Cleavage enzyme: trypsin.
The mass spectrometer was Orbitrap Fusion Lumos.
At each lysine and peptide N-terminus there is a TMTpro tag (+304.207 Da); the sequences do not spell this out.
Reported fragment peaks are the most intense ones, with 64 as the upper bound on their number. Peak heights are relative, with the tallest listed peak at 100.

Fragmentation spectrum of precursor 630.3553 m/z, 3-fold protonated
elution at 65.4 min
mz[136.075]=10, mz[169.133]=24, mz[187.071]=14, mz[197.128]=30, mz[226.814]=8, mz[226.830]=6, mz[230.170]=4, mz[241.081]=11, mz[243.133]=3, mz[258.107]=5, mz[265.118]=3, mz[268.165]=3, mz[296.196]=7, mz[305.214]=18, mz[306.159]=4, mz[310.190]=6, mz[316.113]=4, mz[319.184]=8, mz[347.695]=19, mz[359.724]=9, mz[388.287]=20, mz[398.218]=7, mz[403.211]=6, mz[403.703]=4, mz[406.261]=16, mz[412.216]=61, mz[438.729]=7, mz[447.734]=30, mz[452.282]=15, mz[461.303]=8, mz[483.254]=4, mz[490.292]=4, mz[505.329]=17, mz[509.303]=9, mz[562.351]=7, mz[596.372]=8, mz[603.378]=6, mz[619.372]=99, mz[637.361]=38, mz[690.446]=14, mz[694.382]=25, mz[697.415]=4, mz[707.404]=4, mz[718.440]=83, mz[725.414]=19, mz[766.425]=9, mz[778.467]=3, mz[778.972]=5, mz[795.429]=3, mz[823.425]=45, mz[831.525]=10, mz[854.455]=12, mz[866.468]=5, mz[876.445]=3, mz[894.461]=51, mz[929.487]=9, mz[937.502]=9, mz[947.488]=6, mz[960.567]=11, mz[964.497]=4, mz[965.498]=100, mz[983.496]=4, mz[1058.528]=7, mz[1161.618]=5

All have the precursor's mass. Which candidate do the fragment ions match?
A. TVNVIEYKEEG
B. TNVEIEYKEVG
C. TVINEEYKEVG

A fits best.

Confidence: near certain
Ion assignments: imm Y at 136.075; y_2-18 at 187.071; whole tag at 305.214; y_3-18 at 316.113; b_1 at 406.261; b_2 at 505.329; b_3 at 619.372; a_4 at 690.446; EYK-18 internal at 707.404; b_4 at 718.440; EYK internal at 725.414; y_4 at 766.425; b_8^2 at 778.467; b_8^2 13C at 778.972; b_5 at 831.525; EYKE internal at 854.455; y_5 at 929.487; b_6 at 960.567; y_6 at 1058.528